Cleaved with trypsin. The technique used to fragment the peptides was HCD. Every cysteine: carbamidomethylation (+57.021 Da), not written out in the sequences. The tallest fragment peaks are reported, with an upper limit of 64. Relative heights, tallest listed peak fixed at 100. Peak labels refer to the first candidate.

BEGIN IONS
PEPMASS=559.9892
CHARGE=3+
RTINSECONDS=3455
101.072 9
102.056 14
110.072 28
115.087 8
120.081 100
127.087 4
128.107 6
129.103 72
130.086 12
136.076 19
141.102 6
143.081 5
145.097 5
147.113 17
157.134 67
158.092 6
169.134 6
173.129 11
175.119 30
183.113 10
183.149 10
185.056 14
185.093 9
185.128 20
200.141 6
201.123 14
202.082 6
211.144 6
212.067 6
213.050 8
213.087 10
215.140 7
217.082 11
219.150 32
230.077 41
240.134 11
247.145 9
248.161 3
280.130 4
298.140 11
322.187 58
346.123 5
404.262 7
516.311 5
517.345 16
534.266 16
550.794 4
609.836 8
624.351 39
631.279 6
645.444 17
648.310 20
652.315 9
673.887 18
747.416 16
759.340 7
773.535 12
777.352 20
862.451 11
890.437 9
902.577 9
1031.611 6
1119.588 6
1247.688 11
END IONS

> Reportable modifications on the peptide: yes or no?
No, none.

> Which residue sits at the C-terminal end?
Lysine, K.

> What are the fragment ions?
102.056 immonium E, 120.081 immonium F, 129.103 y1-H2O, 130.086 y1-NH3, 147.113 y1, 157.134 a2, 185.128 b2, 346.123 int(SEE), 404.262 y3, 516.311 y8(2+), 517.345 y4, 624.351 y10(2+), 645.444 y5, 673.887 y11(2+), 747.416 y12(2+), 773.535 y6, 902.577 y7, 1031.611 y8, 1247.688 y10

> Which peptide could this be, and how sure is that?
ALFVSEEEKKLTRK
Match probability: 99%